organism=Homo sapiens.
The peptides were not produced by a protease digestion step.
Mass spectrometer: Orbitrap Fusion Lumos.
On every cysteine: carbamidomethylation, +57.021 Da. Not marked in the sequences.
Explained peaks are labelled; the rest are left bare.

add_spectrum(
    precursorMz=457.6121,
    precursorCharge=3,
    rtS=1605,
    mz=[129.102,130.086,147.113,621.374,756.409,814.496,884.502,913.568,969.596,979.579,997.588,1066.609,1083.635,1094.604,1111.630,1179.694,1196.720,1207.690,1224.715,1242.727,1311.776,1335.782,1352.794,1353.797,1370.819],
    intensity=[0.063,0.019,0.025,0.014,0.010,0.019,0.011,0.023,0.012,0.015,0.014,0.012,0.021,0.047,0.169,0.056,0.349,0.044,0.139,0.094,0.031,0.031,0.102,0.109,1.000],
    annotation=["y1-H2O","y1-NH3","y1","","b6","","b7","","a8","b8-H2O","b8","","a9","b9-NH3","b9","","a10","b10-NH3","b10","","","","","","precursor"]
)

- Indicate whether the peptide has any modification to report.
  Nope.

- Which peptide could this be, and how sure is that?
  RISNREKLNLK
Est. probability: 99%
Could also be: n/a

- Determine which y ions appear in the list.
  y1.

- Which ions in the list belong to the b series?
  b6, b7, b8, b9 and b10.

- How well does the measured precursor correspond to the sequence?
  The computed m/z is 457.6124; the error is therefore -0.7 ppm.